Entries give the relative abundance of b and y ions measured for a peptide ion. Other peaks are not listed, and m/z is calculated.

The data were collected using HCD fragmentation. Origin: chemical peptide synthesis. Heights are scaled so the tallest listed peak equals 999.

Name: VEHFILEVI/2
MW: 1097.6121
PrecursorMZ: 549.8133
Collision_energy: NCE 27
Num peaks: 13
132.102 440 y1
229.118 20 b2
231.170 260 y2
360.213 10 y3
366.177 70 b3
370.211 20 b6²⁺
434.732 80 b7²⁺
484.266 20 b8²⁺
513.246 150 b4
626.330 230 b5
739.414 230 b6
868.456 999 b7
967.525 330 b8

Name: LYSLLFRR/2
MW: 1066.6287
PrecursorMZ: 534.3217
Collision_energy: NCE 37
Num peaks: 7
175.119 999 y1
277.155 80 b2
364.187 70 b3
477.780 130 y7²⁺
478.288 110 y3
791.489 110 y6
954.552 40 y7

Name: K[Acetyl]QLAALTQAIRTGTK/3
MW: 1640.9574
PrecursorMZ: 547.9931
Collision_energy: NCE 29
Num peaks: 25
147.113 40 y1
242.150 10 b4²⁺
299.171 280 b2
373.730 10 y7²⁺
384.734 20 b7²⁺
406.230 20 y4
412.255 90 b3
437.759 30 y8²⁺
483.293 30 b4
488.283 80 y9²⁺
544.825 90 y10²⁺
554.330 50 b5
562.331 50 y5
580.343 180 y11²⁺
615.862 440 y12²⁺
667.414 40 b6
669.399 10 b12²⁺
672.404 999 y13²⁺
675.415 70 y6
736.433 220 y14²⁺
746.452 120 y7
874.510 90 y8
975.558 100 y9
1088.642 20 y10
1159.679 10 y11

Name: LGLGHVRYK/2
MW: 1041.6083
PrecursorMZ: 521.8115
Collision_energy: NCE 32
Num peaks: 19
147.113 260 y1
171.113 330 b2
284.197 50 b3
310.176 90 y2
351.706 290 y5²⁺
367.227 100 b7²⁺
380.217 619 y6²⁺
436.759 470 y7²⁺
465.269 999 y8²⁺
466.277 280 y3
478.277 130 b5
565.346 420 y4
577.346 60 b6
702.405 360 y5
733.447 80 b7
759.426 959 y6
872.510 260 y7
896.510 60 b8
929.532 370 y8

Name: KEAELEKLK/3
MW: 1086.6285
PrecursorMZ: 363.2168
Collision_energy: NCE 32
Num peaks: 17
147.113 999 y1
258.145 371 b2
260.197 828 y2
315.713 86 y5²⁺
329.182 342 b3
380.234 29 y6²⁺
388.292 571 y3
415.753 57 y7²⁺
458.225 285 b4
471.269 314 b8²⁺
480.274 29 y8²⁺
517.334 571 y4
571.309 86 b5
630.419 314 y5
700.351 29 b6
759.461 114 y6
830.498 29 y7

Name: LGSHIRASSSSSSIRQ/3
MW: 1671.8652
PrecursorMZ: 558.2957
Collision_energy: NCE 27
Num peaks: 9
147.076 333 y1
542.281 333 b11²⁺
583.300 666 y11²⁺
590.326 666 y5
639.842 999 y12²⁺
677.358 333 y6
708.371 333 y13²⁺
751.887 666 y14²⁺
780.398 999 y15²⁺

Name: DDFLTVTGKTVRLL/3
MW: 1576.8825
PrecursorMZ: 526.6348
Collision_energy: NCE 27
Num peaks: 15
132.102 230 y1
231.061 330 b2
245.186 60 y2
378.130 210 b3
444.287 150 y8²⁺
491.214 30 b4
493.821 140 y9²⁺
500.355 20 y4
544.345 959 y10²⁺
600.887 909 y11²⁺
601.403 719 y5
674.422 999 y12²⁺
723.901 50 b13²⁺
731.935 60 y13²⁺
887.567 40 y8

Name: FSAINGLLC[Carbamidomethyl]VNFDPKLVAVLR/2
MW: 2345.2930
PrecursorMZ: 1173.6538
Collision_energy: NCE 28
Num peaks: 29
175.119 49 y1
288.203 49 y2
306.145 73 b3
419.229 24 b4
458.309 122 y4
557.377 49 y5
590.293 49 b6
670.461 49 y6
703.377 73 b7
816.461 49 b8
822.469 49 y14²⁺
879.011 49 y15²⁺
895.609 999 y8
907.521 97 y16²⁺
964.543 171 y17²⁺
976.492 24 b9
1010.636 97 y9
1021.085 49 y18²⁺
1056.604 49 y19²⁺
1157.704 122 y10
1271.747 292 y11
1336.672 24 b12
1370.815 171 y12
1451.699 146 b13
1530.846 366 y13
1643.930 219 y14
1757.014 49 y15
1814.036 49 y16
1928.079 49 y17

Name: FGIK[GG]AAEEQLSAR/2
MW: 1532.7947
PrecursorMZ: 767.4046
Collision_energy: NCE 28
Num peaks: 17
175.119 80 y1
205.097 60 b2
246.156 60 y2
333.188 210 y3
446.272 80 y4
560.319 340 b4
574.331 120 y5
608.818 589 y10²⁺
631.356 260 b5
665.360 250 y11²⁺
693.870 160 y12²⁺
702.393 120 b6
703.373 230 y6
832.416 330 y7
903.453 789 y8
974.490 999 y9
1216.628 200 y10

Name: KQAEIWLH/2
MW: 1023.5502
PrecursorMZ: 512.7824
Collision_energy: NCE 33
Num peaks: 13
156.077 999 y1
257.161 30 b2
269.161 220 y2
328.198 10 b3
455.240 80 y3
457.241 20 b4
568.324 30 y4
570.325 40 b5
697.367 20 y5
756.404 40 b6
768.404 70 y6
869.488 30 b7
896.462 20 y7

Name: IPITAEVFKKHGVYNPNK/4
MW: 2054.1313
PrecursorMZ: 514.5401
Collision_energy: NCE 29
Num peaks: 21
147.113 182 y1
211.144 386 b2
358.208 114 y3
444.579 23 y11³⁺
464.735 114 y8²⁺
472.251 45 y4
477.602 68 y12³⁺
528.783 45 y9²⁺
577.977 431 y15³⁺
592.830 68 y10²⁺
615.672 340 y16³⁺
635.315 91 y5
648.023 999 y17³⁺
666.365 114 y11²⁺
715.899 68 y12²⁺
780.420 68 y13²⁺
791.405 68 y7
815.939 114 y14²⁺
866.462 363 y15²⁺
923.005 45 y16²⁺
928.464 45 y8

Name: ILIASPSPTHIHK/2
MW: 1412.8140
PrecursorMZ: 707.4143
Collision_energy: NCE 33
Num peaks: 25
147.113 50 y1
227.175 999 b2
284.172 120 y2
340.259 200 b3
366.711 30 y6²⁺
397.256 40 y3
410.227 20 y7²⁺
411.297 70 b4
458.754 150 y8²⁺
498.329 20 b5
502.270 140 y9²⁺
534.315 60 y4
537.788 30 y10²⁺
594.330 80 y11²⁺
635.362 20 y5
650.872 30 y12²⁺
732.415 200 y6
819.447 80 y7
916.500 659 y8
1003.532 350 y9
1017.573 30 b10
1074.569 380 y10
1130.657 10 b11
1187.653 180 y11
1300.737 10 y12

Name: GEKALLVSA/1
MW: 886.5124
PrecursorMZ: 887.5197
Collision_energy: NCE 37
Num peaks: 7
177.087 40 y2
187.071 140 b2
315.166 250 b3
386.203 999 b4
499.287 679 b5
612.372 320 b6
711.440 90 b7

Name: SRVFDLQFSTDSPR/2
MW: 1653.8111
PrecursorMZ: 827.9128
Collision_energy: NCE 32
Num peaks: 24
175.119 110 y1
244.140 90 b2
272.172 120 y2
343.209 30 b3
359.204 999 y3
474.231 10 y4
490.277 30 b4
575.278 30 y5
605.304 789 b5
662.310 90 y6
718.388 60 b6
784.397 30 y13²⁺
809.379 150 y7
846.447 110 b7
937.437 120 y8
993.515 50 b8
1050.521 689 y9
1080.547 30 b9
1165.548 110 y10
1181.595 20 b10
1296.622 749 b11
1312.617 130 y11
1383.654 80 b12
1411.685 110 y12